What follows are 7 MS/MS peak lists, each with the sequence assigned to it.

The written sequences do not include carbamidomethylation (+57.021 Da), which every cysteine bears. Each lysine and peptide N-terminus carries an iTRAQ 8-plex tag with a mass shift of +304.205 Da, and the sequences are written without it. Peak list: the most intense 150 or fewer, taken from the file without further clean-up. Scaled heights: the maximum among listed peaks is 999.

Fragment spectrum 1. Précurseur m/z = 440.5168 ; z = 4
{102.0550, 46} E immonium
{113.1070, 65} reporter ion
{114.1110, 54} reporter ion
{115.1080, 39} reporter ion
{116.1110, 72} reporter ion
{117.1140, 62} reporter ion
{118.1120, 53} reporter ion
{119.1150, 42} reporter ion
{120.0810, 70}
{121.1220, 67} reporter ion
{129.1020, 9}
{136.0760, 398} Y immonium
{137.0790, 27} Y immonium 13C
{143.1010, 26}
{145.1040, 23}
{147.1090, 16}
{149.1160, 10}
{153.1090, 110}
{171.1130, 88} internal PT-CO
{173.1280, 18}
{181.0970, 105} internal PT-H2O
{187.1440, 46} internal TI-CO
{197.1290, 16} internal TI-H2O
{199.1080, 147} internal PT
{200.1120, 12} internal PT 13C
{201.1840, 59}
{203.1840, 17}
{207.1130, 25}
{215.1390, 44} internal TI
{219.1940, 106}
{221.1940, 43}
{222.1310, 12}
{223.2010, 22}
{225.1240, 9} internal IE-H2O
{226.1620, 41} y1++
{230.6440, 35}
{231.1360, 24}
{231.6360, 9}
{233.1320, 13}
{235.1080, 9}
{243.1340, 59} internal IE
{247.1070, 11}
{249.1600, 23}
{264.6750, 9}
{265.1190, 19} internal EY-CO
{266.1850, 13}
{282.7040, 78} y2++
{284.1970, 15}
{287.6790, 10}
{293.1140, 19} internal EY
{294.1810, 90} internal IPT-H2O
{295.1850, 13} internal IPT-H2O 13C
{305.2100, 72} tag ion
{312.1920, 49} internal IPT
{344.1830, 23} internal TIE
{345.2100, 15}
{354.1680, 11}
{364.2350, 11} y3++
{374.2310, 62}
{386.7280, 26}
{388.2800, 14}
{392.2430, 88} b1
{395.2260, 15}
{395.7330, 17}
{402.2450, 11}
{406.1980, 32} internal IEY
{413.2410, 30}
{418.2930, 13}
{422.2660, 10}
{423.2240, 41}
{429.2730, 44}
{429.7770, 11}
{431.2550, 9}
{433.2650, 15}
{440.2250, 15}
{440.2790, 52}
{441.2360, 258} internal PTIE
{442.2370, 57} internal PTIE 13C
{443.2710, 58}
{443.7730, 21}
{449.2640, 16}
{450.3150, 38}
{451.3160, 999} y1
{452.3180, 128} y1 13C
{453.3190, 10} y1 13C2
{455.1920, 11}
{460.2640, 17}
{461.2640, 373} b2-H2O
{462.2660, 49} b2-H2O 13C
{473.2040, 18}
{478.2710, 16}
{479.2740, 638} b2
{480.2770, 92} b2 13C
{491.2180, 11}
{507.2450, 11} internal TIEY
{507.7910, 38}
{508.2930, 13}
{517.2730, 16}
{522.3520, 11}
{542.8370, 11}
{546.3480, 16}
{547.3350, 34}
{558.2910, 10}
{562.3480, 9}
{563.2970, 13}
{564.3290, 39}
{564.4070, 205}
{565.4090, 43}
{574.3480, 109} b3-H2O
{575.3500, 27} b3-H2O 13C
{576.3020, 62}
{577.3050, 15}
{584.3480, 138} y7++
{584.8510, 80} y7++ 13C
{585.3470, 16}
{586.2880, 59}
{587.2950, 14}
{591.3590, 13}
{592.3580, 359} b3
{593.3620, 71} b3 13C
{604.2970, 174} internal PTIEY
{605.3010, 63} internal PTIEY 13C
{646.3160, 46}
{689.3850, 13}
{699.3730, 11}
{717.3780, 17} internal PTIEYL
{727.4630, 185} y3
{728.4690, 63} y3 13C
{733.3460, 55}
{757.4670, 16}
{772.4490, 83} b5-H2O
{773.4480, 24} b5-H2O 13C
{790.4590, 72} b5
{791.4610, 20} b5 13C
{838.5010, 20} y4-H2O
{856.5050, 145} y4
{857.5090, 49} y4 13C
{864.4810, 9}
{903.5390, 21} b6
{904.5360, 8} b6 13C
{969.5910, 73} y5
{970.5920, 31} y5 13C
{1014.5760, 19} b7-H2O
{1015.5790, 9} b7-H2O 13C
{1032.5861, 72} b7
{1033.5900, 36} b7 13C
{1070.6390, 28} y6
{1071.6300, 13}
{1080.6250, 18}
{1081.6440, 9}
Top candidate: SSIPTIEYLK 99%
Mods: only the fixed ones; Calculated mass: 1758.0389 Da; Explained intensity: 75%; Cleavages seen: 9 of 9; Measured neutral mass: 1758.038 Da; Stretches of unproven order: none

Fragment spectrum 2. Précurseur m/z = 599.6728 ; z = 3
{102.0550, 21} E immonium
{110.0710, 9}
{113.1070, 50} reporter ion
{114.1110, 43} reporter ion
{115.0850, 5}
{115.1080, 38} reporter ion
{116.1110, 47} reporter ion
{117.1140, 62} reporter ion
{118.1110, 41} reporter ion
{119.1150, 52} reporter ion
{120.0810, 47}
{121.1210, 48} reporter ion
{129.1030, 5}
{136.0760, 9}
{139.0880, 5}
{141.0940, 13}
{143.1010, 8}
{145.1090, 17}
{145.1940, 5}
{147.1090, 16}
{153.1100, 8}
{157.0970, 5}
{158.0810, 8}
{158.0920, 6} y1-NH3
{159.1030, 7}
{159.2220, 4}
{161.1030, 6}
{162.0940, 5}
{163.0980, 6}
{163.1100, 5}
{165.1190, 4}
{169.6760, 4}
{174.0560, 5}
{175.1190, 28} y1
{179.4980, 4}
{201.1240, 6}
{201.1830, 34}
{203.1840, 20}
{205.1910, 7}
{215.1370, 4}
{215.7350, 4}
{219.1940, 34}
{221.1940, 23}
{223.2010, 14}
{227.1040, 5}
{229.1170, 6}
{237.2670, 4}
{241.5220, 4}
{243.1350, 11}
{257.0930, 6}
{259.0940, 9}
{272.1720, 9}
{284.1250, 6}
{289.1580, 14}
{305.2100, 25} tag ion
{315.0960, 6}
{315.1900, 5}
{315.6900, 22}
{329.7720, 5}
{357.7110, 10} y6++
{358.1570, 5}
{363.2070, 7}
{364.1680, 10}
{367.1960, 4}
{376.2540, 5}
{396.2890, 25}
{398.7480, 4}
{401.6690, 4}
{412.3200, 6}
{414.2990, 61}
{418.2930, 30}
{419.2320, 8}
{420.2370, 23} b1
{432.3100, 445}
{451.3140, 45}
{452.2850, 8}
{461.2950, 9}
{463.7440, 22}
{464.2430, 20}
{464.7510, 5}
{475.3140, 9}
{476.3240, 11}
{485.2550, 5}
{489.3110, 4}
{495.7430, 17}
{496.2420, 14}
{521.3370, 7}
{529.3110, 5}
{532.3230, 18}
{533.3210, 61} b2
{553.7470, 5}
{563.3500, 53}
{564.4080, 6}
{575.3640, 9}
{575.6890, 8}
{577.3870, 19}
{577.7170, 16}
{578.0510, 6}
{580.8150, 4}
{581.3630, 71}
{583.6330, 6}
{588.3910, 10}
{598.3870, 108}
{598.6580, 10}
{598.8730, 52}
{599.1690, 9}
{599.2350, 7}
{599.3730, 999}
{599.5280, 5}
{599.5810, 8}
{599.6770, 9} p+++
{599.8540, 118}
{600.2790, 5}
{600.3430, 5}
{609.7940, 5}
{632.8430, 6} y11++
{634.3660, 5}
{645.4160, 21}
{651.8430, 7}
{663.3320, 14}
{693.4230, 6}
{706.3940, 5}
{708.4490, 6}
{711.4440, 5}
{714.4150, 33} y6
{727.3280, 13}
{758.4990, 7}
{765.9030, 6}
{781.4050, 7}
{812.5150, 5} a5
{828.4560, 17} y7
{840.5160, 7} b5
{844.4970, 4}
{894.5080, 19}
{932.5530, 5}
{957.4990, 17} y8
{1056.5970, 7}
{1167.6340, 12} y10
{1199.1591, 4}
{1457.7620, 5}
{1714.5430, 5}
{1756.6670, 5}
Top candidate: DIPPLENPESLLR 90%
Mods: only the fixed ones; Calculated mass: 1795.9987 Da; Explained intensity: 18%; Cleavages seen: 7 of 12; Measured neutral mass: 1795.997 Da; Stretches of unproven order: P4-L5, P8-L12

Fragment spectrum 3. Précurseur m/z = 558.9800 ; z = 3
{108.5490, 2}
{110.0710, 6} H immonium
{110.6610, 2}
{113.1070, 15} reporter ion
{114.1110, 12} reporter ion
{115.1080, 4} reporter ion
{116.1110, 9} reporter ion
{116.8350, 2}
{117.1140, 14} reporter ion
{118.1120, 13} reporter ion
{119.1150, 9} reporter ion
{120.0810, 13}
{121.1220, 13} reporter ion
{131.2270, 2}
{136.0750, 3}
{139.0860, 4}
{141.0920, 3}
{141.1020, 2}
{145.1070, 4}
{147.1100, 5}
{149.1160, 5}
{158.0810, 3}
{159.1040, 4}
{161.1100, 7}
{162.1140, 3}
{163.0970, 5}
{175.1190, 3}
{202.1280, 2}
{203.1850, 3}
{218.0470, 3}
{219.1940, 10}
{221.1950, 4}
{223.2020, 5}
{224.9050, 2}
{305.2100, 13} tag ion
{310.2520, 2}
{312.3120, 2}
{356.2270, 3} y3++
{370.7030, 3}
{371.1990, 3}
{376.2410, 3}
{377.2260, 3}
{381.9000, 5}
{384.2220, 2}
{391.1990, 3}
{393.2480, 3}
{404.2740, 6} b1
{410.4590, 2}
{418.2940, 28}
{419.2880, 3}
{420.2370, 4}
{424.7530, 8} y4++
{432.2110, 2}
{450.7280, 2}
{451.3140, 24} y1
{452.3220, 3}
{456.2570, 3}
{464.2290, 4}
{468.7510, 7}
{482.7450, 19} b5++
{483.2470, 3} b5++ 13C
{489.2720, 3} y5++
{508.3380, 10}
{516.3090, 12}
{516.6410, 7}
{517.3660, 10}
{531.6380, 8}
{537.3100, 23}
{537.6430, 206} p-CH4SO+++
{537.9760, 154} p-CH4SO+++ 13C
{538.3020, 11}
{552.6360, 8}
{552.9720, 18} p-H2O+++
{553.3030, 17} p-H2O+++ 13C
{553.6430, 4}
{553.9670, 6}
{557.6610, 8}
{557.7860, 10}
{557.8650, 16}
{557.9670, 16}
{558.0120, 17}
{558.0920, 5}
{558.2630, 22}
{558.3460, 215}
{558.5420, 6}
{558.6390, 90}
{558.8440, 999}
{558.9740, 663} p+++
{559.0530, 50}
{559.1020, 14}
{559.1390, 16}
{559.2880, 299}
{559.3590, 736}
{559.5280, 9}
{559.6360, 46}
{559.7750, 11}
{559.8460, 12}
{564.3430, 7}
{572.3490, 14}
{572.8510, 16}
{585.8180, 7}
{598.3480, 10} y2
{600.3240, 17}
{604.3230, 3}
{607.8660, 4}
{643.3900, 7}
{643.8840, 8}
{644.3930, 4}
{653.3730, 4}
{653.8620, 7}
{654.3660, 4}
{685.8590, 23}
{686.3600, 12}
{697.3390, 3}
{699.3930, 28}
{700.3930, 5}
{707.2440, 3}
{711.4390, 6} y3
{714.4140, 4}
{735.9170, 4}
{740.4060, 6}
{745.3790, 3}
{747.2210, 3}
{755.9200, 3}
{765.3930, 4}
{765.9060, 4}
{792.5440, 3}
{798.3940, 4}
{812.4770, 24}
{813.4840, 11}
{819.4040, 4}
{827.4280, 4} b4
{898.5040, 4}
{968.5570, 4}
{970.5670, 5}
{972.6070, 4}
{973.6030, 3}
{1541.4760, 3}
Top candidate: VFM[Oxidation]EHLM[Oxidation]K 90%
Mods: oxidation on M3 and oxidation on M7; Calculated mass: 1673.9094 Da; Explained intensity: 28%; Cleavages seen: 6 of 7; Measured neutral mass: 1673.918 Da; Stretches of unproven order: F2-M3

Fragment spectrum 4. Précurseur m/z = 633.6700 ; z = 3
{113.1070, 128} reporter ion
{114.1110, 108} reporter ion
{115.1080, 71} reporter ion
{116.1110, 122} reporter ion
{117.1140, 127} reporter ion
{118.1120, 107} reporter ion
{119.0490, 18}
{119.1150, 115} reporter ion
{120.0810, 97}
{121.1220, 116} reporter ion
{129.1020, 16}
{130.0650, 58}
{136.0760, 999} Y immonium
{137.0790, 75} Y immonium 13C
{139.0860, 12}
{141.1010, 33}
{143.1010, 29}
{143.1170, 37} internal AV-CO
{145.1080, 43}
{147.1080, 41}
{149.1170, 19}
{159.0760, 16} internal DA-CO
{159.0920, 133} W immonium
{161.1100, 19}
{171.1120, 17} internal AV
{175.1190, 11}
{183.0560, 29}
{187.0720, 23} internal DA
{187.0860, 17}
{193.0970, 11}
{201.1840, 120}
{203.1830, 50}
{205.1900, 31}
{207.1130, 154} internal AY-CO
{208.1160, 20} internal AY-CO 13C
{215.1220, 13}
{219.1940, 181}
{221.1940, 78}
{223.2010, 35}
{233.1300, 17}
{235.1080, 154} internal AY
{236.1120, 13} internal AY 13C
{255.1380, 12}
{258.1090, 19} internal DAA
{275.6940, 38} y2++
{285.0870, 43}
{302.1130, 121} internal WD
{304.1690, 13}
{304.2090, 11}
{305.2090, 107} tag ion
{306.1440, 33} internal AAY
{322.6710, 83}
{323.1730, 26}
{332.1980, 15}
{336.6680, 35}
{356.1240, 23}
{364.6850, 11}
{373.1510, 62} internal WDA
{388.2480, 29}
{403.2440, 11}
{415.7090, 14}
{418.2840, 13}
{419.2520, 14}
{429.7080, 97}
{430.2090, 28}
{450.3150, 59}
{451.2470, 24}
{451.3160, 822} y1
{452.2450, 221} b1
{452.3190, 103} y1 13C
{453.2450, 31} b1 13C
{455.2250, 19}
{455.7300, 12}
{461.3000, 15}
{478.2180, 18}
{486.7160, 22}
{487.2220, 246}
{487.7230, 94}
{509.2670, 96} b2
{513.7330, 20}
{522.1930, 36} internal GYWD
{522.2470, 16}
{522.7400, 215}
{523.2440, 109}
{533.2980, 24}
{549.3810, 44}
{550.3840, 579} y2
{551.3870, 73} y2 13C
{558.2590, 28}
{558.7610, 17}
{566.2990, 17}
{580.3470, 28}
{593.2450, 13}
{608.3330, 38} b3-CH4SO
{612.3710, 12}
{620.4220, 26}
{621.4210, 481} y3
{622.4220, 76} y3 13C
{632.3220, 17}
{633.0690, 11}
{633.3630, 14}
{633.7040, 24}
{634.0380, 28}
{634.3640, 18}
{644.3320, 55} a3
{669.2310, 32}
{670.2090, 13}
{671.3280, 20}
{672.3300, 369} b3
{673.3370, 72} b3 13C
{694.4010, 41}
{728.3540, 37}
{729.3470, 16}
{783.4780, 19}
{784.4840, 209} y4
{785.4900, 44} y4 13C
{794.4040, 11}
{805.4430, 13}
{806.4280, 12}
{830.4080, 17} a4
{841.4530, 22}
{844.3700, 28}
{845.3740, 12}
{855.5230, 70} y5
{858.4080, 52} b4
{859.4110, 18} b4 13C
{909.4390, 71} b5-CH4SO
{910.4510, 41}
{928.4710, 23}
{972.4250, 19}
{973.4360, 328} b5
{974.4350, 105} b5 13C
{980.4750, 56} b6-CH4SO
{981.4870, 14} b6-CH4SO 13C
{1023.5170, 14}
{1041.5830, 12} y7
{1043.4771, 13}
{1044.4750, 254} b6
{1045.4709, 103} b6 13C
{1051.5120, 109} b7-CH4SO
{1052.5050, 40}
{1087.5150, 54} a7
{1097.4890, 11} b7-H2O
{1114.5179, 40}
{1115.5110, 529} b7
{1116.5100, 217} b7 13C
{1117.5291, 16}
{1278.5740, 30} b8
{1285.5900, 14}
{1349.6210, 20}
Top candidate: M[Oxidation]GYWDAAYAVK 99%
Mods: oxidation on M1; Calculated mass: 1897.9858 Da; Explained intensity: 72%; Cleavages seen: 10 of 10; Measured neutral mass: 1897.988 Da; Stretches of unproven order: none

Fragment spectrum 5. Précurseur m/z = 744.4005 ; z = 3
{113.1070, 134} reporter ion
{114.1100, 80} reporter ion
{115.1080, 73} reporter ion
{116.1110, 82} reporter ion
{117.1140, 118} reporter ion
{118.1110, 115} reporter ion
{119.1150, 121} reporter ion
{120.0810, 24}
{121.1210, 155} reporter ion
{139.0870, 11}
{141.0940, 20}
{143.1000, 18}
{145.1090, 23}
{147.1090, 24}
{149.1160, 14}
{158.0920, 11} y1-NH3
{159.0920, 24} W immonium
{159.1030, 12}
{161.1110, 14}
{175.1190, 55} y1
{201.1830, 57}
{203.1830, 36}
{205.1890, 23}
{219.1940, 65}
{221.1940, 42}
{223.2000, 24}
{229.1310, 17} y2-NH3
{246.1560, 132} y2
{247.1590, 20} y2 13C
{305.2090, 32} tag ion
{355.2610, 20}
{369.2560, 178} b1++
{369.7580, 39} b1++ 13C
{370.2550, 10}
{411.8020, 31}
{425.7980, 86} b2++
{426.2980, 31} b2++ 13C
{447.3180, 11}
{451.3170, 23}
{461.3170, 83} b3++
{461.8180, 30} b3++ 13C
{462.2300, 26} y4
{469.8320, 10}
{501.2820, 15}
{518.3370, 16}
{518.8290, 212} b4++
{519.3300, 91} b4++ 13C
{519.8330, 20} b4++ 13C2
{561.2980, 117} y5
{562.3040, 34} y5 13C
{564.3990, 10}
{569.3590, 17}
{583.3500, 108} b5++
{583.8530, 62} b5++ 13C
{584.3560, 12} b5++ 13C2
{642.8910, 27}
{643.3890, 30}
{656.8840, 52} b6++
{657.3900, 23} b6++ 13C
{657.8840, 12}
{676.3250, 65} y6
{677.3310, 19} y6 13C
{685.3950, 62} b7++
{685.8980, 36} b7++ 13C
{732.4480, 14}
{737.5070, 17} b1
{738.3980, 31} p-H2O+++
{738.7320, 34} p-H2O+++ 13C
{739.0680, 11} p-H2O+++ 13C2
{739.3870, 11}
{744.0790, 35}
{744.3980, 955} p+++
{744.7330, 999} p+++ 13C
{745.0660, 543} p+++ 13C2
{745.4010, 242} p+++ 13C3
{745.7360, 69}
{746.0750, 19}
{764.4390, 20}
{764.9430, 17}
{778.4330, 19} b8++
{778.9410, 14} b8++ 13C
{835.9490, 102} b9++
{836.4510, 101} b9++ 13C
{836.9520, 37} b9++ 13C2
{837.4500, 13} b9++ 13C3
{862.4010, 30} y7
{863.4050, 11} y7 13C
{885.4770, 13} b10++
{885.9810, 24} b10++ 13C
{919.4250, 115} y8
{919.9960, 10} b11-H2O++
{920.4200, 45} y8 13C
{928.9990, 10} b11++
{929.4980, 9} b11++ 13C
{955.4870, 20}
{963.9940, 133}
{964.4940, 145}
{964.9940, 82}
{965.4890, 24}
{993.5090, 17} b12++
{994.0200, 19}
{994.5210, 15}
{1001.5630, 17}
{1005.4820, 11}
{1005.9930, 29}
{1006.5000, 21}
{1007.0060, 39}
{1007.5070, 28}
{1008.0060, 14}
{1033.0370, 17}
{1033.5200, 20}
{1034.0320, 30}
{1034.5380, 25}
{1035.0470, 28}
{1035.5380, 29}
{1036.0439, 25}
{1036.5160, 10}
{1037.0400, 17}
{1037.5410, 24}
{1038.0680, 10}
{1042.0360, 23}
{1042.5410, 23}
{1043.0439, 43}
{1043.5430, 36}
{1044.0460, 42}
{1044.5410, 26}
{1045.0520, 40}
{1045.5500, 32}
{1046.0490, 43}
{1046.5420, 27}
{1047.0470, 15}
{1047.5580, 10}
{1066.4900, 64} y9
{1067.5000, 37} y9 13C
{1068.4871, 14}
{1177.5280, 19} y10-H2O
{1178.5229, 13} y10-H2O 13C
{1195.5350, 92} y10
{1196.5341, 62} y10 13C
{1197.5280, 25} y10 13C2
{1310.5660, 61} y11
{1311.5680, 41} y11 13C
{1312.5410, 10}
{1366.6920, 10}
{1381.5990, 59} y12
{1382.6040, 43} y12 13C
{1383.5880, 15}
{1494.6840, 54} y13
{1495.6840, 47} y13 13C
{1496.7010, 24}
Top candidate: KLADEFGWDVSEAR 99%
Mods: only the fixed ones; Calculated mass: 2230.1844 Da; Explained intensity: 76%; Cleavages seen: 13 of 13; Measured neutral mass: 2230.180 Da; Stretches of unproven order: none

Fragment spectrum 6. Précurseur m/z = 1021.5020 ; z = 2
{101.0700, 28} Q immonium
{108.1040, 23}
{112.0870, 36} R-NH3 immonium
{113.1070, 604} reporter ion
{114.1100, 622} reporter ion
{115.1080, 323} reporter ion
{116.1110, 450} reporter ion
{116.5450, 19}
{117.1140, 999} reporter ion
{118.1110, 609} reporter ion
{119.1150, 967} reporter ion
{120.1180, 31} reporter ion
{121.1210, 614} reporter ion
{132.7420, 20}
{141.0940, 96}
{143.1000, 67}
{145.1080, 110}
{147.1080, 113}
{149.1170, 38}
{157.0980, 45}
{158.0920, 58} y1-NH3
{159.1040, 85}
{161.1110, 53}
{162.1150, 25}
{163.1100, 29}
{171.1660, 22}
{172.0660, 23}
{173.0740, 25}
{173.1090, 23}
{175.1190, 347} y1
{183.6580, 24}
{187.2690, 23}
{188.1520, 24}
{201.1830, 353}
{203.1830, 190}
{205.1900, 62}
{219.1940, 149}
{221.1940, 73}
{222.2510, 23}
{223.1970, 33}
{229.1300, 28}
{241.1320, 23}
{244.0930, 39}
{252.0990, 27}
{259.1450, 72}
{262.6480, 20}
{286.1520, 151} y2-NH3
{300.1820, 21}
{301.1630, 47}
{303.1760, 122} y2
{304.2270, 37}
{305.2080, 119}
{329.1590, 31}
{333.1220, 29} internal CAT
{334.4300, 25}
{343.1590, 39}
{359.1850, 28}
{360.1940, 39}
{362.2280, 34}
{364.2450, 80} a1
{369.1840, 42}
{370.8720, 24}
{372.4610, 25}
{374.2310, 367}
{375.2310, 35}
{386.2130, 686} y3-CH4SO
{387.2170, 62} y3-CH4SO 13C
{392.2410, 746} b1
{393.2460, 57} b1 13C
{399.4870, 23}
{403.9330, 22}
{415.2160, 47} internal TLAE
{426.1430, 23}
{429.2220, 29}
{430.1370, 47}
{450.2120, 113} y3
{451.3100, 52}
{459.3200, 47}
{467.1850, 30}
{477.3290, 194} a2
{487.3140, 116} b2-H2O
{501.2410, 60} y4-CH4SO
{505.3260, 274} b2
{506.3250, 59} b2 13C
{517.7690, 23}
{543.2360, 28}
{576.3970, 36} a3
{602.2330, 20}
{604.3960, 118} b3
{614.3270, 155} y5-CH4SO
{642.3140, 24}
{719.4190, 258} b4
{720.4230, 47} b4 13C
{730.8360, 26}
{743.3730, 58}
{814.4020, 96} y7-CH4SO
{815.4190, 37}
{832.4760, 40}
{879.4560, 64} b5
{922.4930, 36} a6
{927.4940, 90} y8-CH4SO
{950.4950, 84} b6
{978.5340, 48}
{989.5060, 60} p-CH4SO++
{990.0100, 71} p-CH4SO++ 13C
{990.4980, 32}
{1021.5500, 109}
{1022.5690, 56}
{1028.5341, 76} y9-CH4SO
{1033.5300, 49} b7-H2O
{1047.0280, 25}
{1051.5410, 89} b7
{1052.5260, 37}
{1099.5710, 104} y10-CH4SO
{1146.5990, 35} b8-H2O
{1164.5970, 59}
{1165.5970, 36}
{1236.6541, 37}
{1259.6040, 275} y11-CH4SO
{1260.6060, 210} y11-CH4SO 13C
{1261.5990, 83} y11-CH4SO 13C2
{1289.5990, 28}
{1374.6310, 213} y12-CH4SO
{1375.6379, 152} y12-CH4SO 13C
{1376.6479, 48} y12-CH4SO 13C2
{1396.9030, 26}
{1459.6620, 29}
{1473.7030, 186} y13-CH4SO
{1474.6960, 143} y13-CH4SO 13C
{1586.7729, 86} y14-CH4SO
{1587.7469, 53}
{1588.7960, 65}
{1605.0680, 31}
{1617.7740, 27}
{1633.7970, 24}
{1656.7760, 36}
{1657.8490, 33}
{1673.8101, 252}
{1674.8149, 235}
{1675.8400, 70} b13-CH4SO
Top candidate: SIVDCATLAELDM[Oxidation]QR 90%
Mods: oxidation on M13; Calculated mass: 2041.0127 Da; Explained intensity: 71%; Cleavages seen: 10 of 14; Measured neutral mass: 2040.989 Da; Stretches of unproven order: L8-D12

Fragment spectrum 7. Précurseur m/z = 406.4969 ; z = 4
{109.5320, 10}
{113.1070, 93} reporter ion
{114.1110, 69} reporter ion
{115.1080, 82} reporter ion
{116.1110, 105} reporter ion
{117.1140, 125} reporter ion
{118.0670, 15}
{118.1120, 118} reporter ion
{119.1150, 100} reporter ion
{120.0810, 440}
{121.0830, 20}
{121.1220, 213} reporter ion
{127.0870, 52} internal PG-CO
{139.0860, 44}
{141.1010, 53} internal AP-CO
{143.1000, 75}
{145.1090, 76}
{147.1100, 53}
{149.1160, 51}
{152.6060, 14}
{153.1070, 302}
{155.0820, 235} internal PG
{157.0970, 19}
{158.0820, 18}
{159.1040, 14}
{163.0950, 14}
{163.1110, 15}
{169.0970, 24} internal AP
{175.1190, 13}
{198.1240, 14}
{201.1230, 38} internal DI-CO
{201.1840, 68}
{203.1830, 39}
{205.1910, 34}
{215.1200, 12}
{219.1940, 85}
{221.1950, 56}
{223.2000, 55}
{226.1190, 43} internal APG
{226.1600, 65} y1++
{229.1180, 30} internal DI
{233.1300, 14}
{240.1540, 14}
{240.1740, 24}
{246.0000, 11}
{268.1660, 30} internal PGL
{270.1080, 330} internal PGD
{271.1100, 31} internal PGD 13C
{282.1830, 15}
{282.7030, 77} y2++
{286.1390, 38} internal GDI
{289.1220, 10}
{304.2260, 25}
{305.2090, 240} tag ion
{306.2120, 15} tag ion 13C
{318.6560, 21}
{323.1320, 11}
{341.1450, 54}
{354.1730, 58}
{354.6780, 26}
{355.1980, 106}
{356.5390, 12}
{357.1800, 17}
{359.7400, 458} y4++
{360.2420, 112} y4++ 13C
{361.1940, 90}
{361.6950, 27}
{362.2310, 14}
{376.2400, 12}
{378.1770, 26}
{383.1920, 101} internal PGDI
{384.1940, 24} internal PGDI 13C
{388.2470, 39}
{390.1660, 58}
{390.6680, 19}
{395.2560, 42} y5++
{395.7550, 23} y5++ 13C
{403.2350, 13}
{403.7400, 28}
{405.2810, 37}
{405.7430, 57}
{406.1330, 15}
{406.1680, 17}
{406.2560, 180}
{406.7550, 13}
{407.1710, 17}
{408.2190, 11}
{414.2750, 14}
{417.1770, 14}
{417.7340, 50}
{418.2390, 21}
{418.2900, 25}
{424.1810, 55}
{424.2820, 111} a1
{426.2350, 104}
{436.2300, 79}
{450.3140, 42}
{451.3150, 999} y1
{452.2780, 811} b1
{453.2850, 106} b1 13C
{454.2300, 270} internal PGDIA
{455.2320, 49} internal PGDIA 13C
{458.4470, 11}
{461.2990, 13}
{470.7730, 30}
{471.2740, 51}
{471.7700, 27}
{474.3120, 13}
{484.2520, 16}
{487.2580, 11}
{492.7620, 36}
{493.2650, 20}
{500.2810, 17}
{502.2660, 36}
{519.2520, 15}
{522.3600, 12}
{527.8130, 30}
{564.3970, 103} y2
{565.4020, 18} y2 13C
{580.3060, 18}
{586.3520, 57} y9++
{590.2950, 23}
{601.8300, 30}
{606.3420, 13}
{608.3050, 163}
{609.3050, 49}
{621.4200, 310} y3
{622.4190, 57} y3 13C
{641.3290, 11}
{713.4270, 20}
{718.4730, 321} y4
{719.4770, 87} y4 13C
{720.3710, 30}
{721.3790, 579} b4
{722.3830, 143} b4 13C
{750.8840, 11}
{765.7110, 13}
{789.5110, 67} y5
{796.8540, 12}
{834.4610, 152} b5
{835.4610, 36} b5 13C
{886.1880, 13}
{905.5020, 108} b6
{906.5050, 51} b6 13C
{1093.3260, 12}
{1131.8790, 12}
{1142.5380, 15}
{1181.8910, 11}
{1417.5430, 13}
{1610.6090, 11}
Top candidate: FPGDIAPGLK 99%
Mods: only the fixed ones; Calculated mass: 1621.9653 Da; Explained intensity: 66%; Cleavages seen: 7 of 9; Measured neutral mass: 1621.958 Da; Stretches of unproven order: P2-D4

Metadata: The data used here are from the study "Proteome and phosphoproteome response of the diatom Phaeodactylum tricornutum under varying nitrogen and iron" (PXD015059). The origin of the sample is Phaeodactylum tricornutum. Enzyme used for proteolysis: trypsin. Analysis was carried out on LTQ Orbitrap Velos.